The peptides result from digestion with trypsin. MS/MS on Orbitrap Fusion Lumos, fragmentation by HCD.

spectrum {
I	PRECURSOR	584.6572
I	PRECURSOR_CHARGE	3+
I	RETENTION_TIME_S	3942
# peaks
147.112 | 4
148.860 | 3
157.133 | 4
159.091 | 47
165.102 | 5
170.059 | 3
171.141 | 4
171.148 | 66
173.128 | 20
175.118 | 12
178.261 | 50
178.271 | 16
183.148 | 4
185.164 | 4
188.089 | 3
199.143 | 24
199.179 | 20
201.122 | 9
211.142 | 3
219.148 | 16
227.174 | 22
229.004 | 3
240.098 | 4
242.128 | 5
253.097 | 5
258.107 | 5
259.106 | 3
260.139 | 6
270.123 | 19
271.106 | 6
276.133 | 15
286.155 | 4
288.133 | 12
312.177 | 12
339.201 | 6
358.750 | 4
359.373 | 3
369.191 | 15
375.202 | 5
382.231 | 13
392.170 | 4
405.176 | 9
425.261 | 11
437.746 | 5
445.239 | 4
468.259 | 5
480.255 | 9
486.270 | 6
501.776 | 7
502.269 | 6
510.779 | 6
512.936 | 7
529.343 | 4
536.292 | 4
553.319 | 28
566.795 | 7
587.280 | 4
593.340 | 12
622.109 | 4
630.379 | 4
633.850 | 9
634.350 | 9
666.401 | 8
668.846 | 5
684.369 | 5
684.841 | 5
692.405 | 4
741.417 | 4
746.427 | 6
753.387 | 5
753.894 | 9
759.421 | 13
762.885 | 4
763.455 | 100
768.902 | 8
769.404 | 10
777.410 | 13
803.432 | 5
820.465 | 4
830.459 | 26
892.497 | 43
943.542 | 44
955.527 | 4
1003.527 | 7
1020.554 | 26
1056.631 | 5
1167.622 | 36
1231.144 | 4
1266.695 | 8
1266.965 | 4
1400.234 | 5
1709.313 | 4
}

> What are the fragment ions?
175.12: y1 +R
312.18: y2 +H
425.26: y3 +L
553.32: y4 +Q
666.40: y5 +I
763.46: y6 +P
382.23: y6 2+
892.50: y7 +E
1020.55: y8 +Q
510.78: y8 2+
1167.62: y9 +F
1266.70: y10 +V
633.85: y10 2+
684.37: y11 2+ +T
777.41: y12 2+ +W
199.14: b2 +VV
486.27: b4 +WT
536.29: y4-NH3
746.43: y6-NH3
437.75: y7-H2O 2+
1003.53: y8-NH3
501.78: y8-H2O 2+
502.27: y8-NH3 2+
768.90: y12-NH3 2+
468.26: b4-H2O
171.15: a2
173.13: TV-CO internal
183.15: PI-CO internal
201.12: TV internal
211.14: PI internal
240.10: QE-H2O internal
258.11: QE internal
260.14: WT-CO internal
270.12: WT-H2O internal
276.13: FQ internal
286.16: VW internal
288.13: WT internal
339.20: PIQ internal
375.20: VFQ internal
405.18: FQE internal
159.09: Imm-W
634.35: y10 2+ M+1
769.40: y12-NH3 2+ M+1

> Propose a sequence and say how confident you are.
VVWTVFQEPIQLHR
Posterior probability: 0.99
Another precursor seems to contribute: ILLAELEQLK, 2+, precursor 585.36. Ions: y1 147.11, b2 227.17, y5 630.38, y6 759.42, y7 830.46, y8 943.54, y9 1056.63